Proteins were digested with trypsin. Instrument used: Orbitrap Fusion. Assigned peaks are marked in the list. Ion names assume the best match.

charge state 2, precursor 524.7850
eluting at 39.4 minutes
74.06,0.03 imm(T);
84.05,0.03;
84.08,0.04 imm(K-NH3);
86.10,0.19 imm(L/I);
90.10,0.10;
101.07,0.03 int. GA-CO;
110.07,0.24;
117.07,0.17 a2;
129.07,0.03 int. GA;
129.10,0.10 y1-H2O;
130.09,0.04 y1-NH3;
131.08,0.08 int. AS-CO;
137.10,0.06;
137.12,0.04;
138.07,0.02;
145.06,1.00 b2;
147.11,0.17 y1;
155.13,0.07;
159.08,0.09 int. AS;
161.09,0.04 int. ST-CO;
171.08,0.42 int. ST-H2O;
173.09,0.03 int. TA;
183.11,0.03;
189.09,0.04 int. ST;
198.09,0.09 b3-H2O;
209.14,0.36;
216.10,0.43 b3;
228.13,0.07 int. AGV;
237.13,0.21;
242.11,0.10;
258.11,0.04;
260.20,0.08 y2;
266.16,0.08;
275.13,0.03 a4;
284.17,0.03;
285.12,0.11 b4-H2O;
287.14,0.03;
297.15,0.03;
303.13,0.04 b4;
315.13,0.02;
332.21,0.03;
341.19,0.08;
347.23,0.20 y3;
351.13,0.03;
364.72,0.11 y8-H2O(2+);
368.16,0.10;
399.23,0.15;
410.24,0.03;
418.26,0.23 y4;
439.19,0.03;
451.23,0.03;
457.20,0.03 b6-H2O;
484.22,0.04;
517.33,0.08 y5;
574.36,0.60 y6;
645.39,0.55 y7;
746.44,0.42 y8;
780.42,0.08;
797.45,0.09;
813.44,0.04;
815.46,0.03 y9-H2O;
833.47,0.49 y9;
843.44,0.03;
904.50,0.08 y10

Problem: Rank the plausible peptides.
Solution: SGASTAGVASIK
ID confidence: 0.99
Also possible: -

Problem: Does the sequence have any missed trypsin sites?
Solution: Count: 0.

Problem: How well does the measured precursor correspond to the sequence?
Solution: The error is -0.6 ppm, given a calculated m/z of 524.7853.